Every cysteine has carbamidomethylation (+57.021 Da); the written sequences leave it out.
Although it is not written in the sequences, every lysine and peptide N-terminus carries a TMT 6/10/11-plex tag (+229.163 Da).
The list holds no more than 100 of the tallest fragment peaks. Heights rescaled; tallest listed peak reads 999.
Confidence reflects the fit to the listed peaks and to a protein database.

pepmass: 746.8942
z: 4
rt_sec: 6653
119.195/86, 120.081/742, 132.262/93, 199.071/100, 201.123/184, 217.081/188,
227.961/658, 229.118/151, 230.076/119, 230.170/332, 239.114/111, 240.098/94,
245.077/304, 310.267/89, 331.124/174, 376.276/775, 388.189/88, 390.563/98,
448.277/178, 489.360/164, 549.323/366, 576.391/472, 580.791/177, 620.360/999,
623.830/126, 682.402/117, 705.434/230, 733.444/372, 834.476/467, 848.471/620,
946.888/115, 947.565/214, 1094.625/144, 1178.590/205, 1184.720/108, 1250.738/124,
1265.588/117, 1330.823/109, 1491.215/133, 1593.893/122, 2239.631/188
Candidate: FATALDTNDIDEVQQFLEESIK - very strong
Modified residues: only the fixed ones
Precursor mass error: +1.5 ppm
Protein's organism: Drosophila melanogaster
Residues the ladder does not order: F1-A2, T7-D9, I10-Q15
Fragment assignments:
120.081,imm F
199.071,DT-H2O internal
201.123,SI internal
217.081,DT internal
229.118,LD internal
230.076,ND internal
230.170,cleaved tag
245.077,DE internal
331.124,DTN internal
376.276,y1
448.277,b2
489.360,y2
549.323,b3
576.391,y3
620.360,b4
705.434,y4
733.444,b5
834.476,y5
848.471,b6
947.565,y6
1094.625,y7
1178.590,b9

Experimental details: The sample under study is from Drosophila melanogaster. The sample: material: embryos; time: 18-24 h after egg laying; extract: anti-HA immunoprecipitation; mixed conditions: BRWD3-HA IP and Oregon-R control IP, 3 replicates each. The proteins were cleaved with trypsin. Fragment spectra were generated by HCD and measured on Orbitrap Fusion.